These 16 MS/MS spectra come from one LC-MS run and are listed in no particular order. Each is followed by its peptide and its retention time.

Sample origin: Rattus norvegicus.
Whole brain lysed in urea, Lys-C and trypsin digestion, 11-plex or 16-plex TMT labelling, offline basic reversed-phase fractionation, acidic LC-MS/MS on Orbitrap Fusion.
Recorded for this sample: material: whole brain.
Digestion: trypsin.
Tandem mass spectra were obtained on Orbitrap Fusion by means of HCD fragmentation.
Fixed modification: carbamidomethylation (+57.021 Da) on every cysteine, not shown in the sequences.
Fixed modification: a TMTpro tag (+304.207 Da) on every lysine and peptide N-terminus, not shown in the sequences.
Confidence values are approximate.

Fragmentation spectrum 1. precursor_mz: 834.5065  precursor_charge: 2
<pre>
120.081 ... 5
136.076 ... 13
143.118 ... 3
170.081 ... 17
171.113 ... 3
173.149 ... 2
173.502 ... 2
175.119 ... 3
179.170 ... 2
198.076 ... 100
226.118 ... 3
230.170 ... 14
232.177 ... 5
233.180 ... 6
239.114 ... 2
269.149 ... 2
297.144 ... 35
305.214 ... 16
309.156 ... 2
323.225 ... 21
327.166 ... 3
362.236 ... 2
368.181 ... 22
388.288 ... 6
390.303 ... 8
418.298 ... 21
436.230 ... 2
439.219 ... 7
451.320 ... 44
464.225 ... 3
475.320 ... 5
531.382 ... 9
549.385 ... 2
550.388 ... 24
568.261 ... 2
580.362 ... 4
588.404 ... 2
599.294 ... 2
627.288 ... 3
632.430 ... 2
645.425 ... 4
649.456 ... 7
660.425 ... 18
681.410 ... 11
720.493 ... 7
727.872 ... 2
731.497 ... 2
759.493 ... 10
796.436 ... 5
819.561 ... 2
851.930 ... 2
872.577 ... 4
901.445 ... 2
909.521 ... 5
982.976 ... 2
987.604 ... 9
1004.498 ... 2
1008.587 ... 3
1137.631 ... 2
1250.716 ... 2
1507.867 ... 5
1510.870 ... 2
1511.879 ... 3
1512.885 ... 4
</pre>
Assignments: y1 451.320, y2 580.362, y3 681.410, y4 796.436, y5 909.521, y6 1008.587, y7 1137.631, y8 1250.716, b1 418.298, b2 531.382, b3 660.425, b4 759.493, b5 872.577, b6 987.604, a1 390.303, a3 632.430, a4 731.497, tag ion 305.214
Call: LLEVLDTEK
Estimated probability: 99%
Eluted at 92.6 min

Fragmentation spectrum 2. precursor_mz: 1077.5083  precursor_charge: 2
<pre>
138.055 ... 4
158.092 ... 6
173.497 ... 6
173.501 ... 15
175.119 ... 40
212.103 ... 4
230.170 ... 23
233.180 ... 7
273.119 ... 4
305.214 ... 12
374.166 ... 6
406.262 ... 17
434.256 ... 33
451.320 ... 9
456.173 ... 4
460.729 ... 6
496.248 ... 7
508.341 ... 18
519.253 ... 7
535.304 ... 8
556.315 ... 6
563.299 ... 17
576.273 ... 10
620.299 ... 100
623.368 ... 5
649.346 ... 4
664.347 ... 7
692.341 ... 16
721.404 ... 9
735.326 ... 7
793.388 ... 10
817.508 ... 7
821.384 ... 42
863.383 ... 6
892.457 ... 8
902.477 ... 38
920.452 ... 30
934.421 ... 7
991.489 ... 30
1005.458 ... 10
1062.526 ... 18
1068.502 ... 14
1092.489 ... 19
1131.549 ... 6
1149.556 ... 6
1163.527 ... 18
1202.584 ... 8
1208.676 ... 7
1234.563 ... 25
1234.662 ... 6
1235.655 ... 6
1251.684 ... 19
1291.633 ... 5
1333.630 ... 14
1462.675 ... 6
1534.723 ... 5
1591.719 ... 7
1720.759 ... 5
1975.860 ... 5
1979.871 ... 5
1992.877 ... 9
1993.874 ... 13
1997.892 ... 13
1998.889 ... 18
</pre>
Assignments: y1 175.119, y5 519.253, y6 620.299, y7 735.326, y8 863.383, y9 934.421, y10 1005.458, y11 1092.489, y12 1163.527, y13 1234.563, y14 1333.630, y15 1462.675, y16 1591.719, y17 1720.759, b1 434.256, b2 563.299, b3 692.341, b4 821.384, b5 920.452, b6 991.489, b7 1062.526, b8 1149.556, b10 1291.633, b12 1534.723, y1-NH3 158.092, y2-NH3 273.119, y3-NH3 374.166, b8-H2O 1131.549, b9-H2O 1202.584, a1 406.262, a2 535.304, a3 664.347, a4 793.388, a5 892.457, parent-H2O(2+) 1068.502, tag ion 305.214
Call: EEEEVAASAAQDTGATDR
Estimated probability: 99%
Eluted at 35.6 min

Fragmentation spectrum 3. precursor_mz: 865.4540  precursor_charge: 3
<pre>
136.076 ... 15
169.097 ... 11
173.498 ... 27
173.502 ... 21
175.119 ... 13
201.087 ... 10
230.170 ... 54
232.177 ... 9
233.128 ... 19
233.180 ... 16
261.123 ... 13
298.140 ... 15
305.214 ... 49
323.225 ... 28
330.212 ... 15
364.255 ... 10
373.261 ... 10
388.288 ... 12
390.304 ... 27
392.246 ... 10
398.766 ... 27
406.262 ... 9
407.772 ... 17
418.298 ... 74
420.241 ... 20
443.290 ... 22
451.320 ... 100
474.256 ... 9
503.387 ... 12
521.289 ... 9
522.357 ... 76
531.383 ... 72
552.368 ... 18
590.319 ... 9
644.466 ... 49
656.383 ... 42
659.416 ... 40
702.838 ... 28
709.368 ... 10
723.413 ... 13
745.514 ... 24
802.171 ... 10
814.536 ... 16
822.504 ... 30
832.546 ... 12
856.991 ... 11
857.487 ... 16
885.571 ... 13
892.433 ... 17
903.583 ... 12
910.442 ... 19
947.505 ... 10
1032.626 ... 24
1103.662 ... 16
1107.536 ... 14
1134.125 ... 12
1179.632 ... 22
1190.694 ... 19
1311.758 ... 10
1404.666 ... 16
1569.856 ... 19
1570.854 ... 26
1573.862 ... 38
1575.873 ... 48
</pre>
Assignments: y1 451.320, y2 522.357, y3 659.416, y3(2+) 330.212, y5 947.505, y5(2+) 474.256, y6 1107.536, y9 1404.666, y9(2+) 702.838, b1 418.298, b2 531.383, b3 644.466, b4 745.514, b5 832.546, b6 903.583, b7 1032.626, b8 1103.662, b9 1190.694, b5-H2O 814.536, b6-H2O 885.571, a1 390.304, a2 503.387, int PA 169.097, int AE 201.087, int PAE 298.140, tag ion 305.214
Call: LIITSAEASPAECCQHAK
Estimated probability: 99%
Eluted at 55.6 min

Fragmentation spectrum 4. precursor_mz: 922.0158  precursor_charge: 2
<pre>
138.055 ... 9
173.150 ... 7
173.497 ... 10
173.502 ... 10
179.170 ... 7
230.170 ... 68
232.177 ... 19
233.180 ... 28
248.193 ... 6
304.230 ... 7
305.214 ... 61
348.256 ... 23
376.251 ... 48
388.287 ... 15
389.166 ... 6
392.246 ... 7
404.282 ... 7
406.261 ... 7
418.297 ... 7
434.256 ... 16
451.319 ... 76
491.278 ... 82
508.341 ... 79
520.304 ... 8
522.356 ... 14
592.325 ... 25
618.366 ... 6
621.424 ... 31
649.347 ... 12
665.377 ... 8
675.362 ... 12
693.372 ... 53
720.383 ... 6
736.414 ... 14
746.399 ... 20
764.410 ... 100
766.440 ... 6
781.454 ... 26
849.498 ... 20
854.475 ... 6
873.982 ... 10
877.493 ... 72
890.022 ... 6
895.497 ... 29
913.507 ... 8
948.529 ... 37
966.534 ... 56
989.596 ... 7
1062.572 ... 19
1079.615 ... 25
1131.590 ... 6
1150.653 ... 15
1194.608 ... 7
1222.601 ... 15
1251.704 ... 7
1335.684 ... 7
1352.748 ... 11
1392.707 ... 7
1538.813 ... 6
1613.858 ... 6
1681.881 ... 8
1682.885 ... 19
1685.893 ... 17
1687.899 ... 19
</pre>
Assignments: y1 451.319, y2 508.341, y3 621.424, y4 781.454, y5 895.497, y6 966.534, y7 1079.615, y8 1150.653, y9 1251.704, y10 1352.748, b1 376.251, b2 491.278, b3 592.325, b4 693.372, b5 764.410, b6 877.493, b7 948.529, b8 1062.572, b9 1222.601, b10 1335.684, b11 1392.707, b4-H2O 675.362, b5-H2O 746.399, a1 348.256, a4 665.377, a5 736.414, a6 849.498, a9 1194.608, parent-NH3(2+) 913.507, int DTTA 389.166, tag ion 305.214
Call: ADTTAIANCLGK
Estimated probability: 99%
Eluted at 58.7 min

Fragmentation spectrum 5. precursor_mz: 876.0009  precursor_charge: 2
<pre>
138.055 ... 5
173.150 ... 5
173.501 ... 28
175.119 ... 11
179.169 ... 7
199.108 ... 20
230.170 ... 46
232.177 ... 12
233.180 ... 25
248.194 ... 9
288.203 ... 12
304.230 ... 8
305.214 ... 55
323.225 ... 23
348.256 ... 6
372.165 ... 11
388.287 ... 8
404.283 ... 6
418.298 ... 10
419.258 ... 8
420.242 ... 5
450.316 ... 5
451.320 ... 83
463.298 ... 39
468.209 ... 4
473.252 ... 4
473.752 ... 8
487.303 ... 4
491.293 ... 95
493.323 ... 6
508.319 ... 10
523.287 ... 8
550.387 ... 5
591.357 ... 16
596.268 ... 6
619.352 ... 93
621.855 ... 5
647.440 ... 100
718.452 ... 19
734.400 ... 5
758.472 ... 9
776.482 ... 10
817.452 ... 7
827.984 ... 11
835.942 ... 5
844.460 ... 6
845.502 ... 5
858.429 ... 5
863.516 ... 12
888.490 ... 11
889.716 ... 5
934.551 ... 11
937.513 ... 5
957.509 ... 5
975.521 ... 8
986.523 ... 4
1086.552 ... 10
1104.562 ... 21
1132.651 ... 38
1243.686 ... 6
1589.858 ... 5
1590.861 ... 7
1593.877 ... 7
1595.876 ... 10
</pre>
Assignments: y1 451.320, y2 550.387, y3 647.440, y4 776.482, y5 863.516, y6 934.551, y8 1132.651, b1 491.293, b2 619.352, b4 817.452, b5 888.490, b6 975.521, b7 1104.562, y4-H2O 758.472, y5-H2O 845.502, y9-NH3 1243.686, y9-H2O(2+) 621.855, b6-H2O 957.509, b7-H2O 1086.552, a1 463.298, a2 591.357, int PT 199.108, tag ion 305.214
Call: WQPTASEPVK
Estimated probability: 99%
Eluted at 49.6 min

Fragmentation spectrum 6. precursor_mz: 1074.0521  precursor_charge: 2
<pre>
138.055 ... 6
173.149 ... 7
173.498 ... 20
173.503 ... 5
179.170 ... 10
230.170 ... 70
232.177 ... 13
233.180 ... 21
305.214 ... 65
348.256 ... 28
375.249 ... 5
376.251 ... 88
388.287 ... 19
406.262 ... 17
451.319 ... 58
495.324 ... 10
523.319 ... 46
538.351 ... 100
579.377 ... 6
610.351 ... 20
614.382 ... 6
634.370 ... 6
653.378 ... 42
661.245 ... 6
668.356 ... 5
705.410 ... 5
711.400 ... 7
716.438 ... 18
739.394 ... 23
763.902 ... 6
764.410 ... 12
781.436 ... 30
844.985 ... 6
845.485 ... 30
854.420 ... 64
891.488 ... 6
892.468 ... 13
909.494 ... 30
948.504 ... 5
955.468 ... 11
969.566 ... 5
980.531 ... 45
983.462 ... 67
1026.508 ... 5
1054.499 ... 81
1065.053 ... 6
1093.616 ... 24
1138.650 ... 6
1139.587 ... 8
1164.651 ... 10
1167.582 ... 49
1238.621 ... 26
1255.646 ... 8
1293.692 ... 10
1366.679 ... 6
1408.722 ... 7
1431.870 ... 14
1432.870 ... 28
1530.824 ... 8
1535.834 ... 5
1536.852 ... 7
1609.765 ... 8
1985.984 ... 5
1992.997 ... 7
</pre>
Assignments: y1 451.319, y2 538.351, y3 653.378, y4 781.436, y5 909.494, y6 980.531, y7 1093.616, y8 1164.651, y9 1293.692, y10 1408.722, b1 376.251, b2 523.319, b3 610.351, b4 739.394, b5 854.420, b6 983.462, b7 1054.499, b8 1167.582, b9 1238.621, b10 1366.679, b12 1609.765, y4-NH3 764.410, y5-H2O 891.488, y5-NH3 892.468, a1 348.256, a2 495.324, a4 711.400, a6 955.468, a7 1026.508, a8 1139.587, parent-H2O(2+) 1065.053, tag ion 305.214
Call: AFSEDEALAQQDSK
Estimated probability: 90%
Eluted at 51.1 min

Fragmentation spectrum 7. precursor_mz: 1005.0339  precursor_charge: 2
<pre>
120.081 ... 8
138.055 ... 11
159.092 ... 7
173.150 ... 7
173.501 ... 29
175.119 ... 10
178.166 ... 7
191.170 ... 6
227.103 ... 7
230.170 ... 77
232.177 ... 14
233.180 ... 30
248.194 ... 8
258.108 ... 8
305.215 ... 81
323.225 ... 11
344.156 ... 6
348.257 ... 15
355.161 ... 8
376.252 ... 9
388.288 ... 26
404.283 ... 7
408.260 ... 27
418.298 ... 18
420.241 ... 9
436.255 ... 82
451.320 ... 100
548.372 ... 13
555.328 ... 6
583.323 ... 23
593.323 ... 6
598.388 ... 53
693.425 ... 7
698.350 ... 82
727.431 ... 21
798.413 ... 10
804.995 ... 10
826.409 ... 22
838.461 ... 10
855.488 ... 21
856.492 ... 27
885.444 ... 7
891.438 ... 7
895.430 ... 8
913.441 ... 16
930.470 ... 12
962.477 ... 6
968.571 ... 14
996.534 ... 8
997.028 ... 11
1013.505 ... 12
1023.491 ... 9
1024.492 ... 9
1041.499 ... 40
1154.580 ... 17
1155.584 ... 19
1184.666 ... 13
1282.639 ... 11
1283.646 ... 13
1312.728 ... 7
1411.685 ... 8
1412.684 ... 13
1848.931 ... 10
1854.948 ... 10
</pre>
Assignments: y1 451.320, y2 598.388, y3 727.431, y4 855.488, y5 968.571, b1 436.255, b2 583.323, b3 698.350, b4 826.409, b5 913.441, b6 1041.499, b7 1154.580, b8 1282.639, b9 1411.685, y4-NH3 838.461, b5-H2O 895.430, b6-H2O 1023.491, a1 408.260, a2 555.328, a4 798.413, a5 885.444, a6 1013.505, int QE 258.108, int QSQ 344.156, F immonium 120.081, tag ion 305.215, b6-H2O 13C 1024.492, b7 13C 1155.584, b8 13C 1283.646, b9 13C 1412.684
Call: MFDQSQIQEFK
Estimated probability: 99%
Eluted at 78.2 min

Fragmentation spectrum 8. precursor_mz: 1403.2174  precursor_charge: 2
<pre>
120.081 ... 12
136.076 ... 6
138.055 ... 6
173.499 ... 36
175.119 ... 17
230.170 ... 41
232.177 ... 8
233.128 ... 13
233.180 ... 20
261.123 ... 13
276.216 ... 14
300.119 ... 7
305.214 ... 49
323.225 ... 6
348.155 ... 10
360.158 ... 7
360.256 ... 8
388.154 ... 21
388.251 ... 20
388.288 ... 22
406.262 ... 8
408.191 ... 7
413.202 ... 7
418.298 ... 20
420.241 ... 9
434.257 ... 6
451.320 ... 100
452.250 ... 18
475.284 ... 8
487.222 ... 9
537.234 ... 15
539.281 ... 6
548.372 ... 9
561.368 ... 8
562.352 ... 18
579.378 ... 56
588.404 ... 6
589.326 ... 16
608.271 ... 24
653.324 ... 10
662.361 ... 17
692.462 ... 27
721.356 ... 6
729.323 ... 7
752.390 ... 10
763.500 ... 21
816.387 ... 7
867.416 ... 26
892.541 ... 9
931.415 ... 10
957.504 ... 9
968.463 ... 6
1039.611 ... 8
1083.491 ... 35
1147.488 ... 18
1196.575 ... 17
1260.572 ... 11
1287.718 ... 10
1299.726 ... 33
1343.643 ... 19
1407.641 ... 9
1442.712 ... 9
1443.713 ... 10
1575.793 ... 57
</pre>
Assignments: y1 451.320, y2 579.378, y3 692.462, y4 763.500, y5 892.541, y6 1039.611, y8 1299.726, b1 452.250, b2 539.281, b3 653.324, b4 816.387, b5 931.415, b7 1147.488, b8 1260.572, b9 1407.641, y2-H2O 561.368, y2-NH3 562.352, b2-CH4SO 475.284, b3-CH4SO 589.326, b4-CH4SO 752.390, b5-CH4SO 867.416, b6-CH4SO 968.463, b7-CH4SO 1083.491, b8-CH4SO 1196.575, b9-CH4SO 1343.643, b10-CH4SO 1442.712, int FEA 348.155, int PYF 408.191, int PYFE 537.234, int PYFEA 608.271, int PYFEAI 721.356, F immonium 120.081, Y immonium 136.076, tag ion 305.214, b10-CH4SO 13C 1443.713
Call: M(ox)SNYDTDLFVPYFEAIQK
Estimated probability: 99%
Eluted at 96.4 min

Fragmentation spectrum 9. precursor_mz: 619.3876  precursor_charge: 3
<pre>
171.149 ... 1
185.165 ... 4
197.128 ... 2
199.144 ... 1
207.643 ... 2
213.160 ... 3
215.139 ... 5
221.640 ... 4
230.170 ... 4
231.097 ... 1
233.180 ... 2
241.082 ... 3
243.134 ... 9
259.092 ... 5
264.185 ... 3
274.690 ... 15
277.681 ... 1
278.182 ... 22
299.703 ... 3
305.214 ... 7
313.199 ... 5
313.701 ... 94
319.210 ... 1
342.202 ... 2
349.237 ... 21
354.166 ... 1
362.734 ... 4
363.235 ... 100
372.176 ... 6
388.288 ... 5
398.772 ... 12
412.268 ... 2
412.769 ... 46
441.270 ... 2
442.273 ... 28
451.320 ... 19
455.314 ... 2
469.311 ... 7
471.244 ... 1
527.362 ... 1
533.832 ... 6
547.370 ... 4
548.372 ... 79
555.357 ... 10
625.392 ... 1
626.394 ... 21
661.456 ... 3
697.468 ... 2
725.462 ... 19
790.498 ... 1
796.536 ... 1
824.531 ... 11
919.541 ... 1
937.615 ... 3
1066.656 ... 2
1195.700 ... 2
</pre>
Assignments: y1 451.320, y2 548.372, y2(2+) 274.690, y3 661.456, y4 790.498, y5 919.541, b1 442.273, b1(2+) 221.640, b2 555.357, b2(2+) 278.182, b3 626.394, b3(2+) 313.701, b4 725.462, b4(2+) 363.235, b5 824.531, b5(2+) 412.769, b6 937.615, b6(2+) 469.311, b7 1066.656, b7(2+) 533.832, b8 1195.700, a2 527.362, a4 697.468, a5 796.536, int VV-CO 171.149, int VL-CO 185.165, int VV 199.144, int VL 213.160, int LE-CO 215.139, int EE-CO 231.097, int EE-H2O 241.082, int LE 243.134, int EE 259.092, int VLE 342.202, int LEE-H2O 354.166, int LEE 372.176, int VVLE 441.270, int VLEE 471.244, tag ion 305.214
Call: HIAVVLEEIPK
Estimated probability: 99%
Eluted at 85.7 min

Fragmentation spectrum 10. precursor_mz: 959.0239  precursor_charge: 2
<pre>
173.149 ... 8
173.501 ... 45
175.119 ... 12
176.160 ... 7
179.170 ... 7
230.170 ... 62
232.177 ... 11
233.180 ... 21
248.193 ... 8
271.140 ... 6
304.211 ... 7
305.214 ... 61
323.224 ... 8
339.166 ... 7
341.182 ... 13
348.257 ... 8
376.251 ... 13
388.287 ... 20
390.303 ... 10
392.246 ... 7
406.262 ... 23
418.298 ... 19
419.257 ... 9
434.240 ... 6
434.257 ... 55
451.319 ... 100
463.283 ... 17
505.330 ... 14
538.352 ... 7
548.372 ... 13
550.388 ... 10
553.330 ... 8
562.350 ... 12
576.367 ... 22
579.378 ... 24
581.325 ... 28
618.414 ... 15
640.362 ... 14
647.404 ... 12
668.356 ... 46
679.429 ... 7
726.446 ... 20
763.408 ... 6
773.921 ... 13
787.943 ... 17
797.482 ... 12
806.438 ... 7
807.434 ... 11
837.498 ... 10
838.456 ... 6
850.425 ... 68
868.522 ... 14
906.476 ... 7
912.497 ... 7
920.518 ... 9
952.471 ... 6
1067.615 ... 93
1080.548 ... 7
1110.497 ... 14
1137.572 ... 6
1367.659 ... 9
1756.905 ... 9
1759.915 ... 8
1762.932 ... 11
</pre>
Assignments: y1 451.319, y2 550.388, y3 679.429, y5 837.498, b1 406.262, b2 463.283, b3 576.367, b4 647.404, b5 807.434, b6 920.518, b7 1080.548, b8 1137.572, b10 1367.659, a3 548.372, tag ion 305.214
Call: TGIACLCGTEVK
Estimated probability: 99%
Eluted at 57.8 min

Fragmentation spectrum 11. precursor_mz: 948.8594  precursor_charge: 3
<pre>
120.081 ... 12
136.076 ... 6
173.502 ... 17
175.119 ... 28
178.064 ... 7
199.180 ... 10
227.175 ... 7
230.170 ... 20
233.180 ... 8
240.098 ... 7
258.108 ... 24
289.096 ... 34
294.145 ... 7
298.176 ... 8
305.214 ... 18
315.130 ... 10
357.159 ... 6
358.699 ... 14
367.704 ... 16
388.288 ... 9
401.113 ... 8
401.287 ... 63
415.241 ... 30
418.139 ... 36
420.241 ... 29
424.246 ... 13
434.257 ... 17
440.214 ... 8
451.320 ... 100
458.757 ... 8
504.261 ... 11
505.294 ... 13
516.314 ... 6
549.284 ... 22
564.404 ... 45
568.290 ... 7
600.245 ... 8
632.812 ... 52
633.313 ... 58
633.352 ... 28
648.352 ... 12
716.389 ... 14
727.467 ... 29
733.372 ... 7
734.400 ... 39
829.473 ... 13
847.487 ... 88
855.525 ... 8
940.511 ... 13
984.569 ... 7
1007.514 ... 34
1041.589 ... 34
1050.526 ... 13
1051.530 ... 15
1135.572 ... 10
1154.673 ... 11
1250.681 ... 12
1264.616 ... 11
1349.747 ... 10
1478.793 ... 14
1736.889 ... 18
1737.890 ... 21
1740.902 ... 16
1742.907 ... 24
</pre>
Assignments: y1 451.320, y2 564.404, y3 727.467, y4 855.525, y5 984.569, y6 1041.589, y7 1154.673, b1 434.257, b2 505.294, b3 633.352, b4 734.400, b5 847.487, b6 1007.514, b7 1135.572, b8 1264.616, b4-H2O 716.389, b5-H2O 829.473, int GEQ 315.130, int CQE 418.139, Y immonium 136.076, tag ion 305.214
Call: EAQTLCQELSLLIGEQYLK
Estimated probability: 99%
Eluted at 101.1 min

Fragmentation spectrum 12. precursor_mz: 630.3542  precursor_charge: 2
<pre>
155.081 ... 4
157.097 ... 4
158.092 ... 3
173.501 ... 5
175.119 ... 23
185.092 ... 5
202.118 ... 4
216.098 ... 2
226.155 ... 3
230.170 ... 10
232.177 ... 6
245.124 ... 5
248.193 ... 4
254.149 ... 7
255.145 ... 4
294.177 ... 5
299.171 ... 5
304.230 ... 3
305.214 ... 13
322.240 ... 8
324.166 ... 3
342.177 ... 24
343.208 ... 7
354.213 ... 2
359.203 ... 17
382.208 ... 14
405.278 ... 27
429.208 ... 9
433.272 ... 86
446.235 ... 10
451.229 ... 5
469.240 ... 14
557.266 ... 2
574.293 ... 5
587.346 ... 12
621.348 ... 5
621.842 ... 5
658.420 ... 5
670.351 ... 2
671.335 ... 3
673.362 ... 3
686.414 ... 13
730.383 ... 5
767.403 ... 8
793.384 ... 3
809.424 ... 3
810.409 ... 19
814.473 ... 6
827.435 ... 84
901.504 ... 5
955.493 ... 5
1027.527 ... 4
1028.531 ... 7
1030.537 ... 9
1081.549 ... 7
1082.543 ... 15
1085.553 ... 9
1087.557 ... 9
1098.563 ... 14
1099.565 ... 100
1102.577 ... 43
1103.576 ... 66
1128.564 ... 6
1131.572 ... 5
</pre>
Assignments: y1 175.119, y3 359.203, y4 446.235, y5 574.293, y6 673.362, y7 730.383, y8 827.435, b1 433.272, b3 587.346, b4 686.414, b5 814.473, b6 901.504, y1-NH3 158.092, y2-NH3 245.124, y3-NH3 342.177, y4-NH3 429.208, y5-NH3 557.266, y8-H2O 809.424, y8-NH3 810.409, a1 405.278, a4 658.420, parent-H2O(2+) 621.348, parent-NH3(2+) 621.842, int PG 155.081, int GV 157.097, int SP 185.092, int QS 216.098, int PGV 254.149, int PGVQ 382.208, int PGVQS 469.240, tag ion 305.214
Call: QPGVQSPSR
Estimated probability: 99%
Eluted at 14.6 min

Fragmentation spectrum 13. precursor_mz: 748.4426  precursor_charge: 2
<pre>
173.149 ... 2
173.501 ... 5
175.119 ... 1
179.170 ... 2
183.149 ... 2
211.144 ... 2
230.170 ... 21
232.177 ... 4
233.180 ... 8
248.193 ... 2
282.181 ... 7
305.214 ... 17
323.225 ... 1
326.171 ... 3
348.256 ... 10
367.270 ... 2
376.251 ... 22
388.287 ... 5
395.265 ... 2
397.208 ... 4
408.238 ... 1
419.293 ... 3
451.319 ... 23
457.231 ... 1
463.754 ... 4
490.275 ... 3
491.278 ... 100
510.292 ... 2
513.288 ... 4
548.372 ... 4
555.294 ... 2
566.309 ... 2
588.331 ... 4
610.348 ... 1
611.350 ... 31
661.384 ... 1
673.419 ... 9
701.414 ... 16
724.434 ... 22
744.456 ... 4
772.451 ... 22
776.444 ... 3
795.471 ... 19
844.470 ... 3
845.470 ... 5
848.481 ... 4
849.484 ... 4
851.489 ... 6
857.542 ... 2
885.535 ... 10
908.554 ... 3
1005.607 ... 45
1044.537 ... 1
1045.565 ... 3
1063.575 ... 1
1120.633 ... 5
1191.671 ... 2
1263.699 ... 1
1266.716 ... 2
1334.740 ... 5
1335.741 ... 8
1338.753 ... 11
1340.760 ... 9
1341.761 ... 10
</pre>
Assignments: y1 451.319, y2 611.350, y3 724.434, y4 795.471, y5 908.554, y6 1005.607, y7 1120.633, b1 376.251, b2 491.278, b3 588.331, b4 701.414, b5 772.451, b6 885.535, b7 1045.565, a1 348.256, a4 673.419, a5 744.456, a6 857.542, int PL-CO 183.149, int PL 211.144, int PLA 282.181, int DPL 326.171, int PLAL 395.265, int DPLA 397.208, int PLALC 555.294, tag ion 305.214
Call: ADPLALCK
Estimated probability: 99%
Eluted at 60.5 min

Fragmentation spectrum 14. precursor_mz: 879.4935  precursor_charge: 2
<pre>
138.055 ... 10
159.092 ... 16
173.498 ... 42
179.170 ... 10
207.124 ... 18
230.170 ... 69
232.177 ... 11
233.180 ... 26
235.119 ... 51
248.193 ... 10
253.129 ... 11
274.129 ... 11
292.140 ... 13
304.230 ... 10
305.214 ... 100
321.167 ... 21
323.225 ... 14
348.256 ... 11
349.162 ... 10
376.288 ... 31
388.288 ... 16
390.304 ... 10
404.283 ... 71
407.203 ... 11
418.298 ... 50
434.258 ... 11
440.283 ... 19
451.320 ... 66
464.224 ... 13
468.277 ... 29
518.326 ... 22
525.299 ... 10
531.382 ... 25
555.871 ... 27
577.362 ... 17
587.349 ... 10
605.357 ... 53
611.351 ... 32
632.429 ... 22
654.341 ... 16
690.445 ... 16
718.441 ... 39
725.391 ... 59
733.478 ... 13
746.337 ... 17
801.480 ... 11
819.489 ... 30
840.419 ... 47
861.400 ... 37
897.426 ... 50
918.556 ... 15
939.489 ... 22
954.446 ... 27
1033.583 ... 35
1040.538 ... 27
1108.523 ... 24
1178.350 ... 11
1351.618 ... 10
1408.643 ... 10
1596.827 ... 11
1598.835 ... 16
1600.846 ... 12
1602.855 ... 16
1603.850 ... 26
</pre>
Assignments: y1 451.320, y2 611.351, y3 725.391, y4 840.419, y5 939.489, y6 1040.538, b1 404.283, b2 518.326, b3 605.357, b4 718.441, b5 819.489, b6 918.556, b7 1033.583, b3-H2O 587.349, b5-H2O 801.480, a1 376.288, a3 577.362, a4 690.445, tag ion 305.214
Call: VNSITVDNCK
Estimated probability: 90%
Eluted at 42.6 min

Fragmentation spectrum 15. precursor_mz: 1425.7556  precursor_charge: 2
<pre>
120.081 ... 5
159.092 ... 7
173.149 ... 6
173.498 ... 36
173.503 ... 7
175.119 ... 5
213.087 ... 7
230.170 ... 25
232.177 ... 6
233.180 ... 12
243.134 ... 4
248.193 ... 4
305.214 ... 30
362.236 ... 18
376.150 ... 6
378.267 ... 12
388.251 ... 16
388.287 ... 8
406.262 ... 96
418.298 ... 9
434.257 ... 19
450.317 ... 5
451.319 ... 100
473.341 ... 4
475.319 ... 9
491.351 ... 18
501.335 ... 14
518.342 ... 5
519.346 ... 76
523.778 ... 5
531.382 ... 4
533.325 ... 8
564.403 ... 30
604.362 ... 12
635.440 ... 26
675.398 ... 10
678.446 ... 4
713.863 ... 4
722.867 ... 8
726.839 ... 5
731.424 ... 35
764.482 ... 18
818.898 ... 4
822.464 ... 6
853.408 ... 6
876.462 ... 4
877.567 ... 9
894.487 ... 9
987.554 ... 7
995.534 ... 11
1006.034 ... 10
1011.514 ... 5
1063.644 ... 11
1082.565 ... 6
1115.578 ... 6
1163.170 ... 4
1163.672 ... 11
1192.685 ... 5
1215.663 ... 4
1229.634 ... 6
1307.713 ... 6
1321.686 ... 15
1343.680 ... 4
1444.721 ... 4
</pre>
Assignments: y1 451.319, y2 564.403, y3 635.440, y4 764.482, y5 877.567, y6 1063.644, y7 1192.685, y8 1307.713, b1 406.262, b2 519.346, b4 731.424, b5 894.487, b6 995.534, b7 1082.565, b8 1229.634, b9 1343.680, b10 1444.721, b2-H2O 501.335, a1 378.267, a2 491.351, int PD 213.087, int LE 243.134, int PDY 376.150, F immonium 120.081, W immonium 159.092, tag ion 305.214
Call: TIPDYTSFNTVDEWLEAIK
Estimated probability: 99%
Eluted at 100.9 min

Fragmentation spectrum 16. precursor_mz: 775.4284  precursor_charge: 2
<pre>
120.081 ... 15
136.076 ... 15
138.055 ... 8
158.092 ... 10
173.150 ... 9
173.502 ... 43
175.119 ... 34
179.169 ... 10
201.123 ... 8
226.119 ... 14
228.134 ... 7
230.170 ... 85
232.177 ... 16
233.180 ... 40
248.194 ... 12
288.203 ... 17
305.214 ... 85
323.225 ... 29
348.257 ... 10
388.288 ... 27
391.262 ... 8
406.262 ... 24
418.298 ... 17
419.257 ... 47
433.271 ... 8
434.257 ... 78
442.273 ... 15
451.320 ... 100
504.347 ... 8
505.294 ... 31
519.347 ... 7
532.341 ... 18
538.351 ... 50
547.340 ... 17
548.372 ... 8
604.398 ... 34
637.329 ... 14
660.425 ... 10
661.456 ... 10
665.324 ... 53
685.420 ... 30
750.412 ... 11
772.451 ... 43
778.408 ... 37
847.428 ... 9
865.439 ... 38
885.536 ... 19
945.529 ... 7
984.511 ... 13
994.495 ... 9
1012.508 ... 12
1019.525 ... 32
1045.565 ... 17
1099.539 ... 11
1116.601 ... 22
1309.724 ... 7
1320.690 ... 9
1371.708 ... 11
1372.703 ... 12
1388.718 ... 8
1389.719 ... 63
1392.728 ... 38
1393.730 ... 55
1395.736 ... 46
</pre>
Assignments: y1 451.320, y2 538.351, y3 685.420, y4 772.451, y5 885.536, y6 1045.565, y7 1116.601, b1 434.257, b2 505.294, b3 665.324, b4 778.408, b5 865.439, b6 1012.508, b7 1099.539, b5-H2O 847.428, b6-H2O 994.495, a1 406.262, a3 637.329, a4 750.412, a6 984.511, F immonium 120.081, tag ion 305.214
Call: EACLSFSK
Estimated probability: 99%
Eluted at 53.5 min